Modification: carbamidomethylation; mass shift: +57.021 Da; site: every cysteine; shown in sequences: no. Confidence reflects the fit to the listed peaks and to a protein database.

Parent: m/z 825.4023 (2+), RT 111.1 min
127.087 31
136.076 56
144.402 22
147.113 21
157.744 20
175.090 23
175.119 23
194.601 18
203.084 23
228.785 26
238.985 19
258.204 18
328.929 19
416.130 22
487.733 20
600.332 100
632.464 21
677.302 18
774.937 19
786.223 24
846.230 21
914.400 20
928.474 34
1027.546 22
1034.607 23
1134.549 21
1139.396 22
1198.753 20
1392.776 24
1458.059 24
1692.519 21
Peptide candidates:
#1 AMYWAVDNVPELNK - good
PTMs: none | Calculated mass: 1648.7919 Da | Error: -1.1 ppm | Cleavages seen: 5 of 13 | Taxon: Sparus aurata | Neutral mass: 1648.790 Da
Annotation: {"Imm-Y": 136.08, "y1+": 147.11, "a2+": 175.09, "b2+": 203.08, "y5+": 600.33, "y8+": 928.47, "y9+": 1027.55}

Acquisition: The sample comes from Sparus aurata. Sample details: material: liver; trial: overcrowding; time: 54 days. Proteolysis was carried out with trypsin. Recorded on Q Exactive.